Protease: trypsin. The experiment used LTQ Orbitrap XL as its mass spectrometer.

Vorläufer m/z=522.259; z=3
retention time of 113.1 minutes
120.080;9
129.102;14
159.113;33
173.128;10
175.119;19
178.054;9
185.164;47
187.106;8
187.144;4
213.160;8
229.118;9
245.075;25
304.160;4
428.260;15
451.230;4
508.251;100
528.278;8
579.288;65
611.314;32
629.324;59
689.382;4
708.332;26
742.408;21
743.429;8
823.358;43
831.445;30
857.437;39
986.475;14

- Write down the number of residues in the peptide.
  13 residues.

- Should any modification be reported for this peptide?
  No, nothing to report.

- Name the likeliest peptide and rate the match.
  ERELTIDEAGFER
How sure: confident, 99%

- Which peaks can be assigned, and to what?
  - 175.119: y1
- 304.160: y2
- 451.230: y3
- 508.251: y4
- 579.288: y5
- 708.332: y6
- 823.358: y7
- 528.278: b4
- 629.324: b5
- 742.408: b6
- 857.437: b7
- 986.475: b8
- 611.314: b5-H2O
- 229.118: int(ID)
- 245.075: int(DE)
- 120.080: Imm-F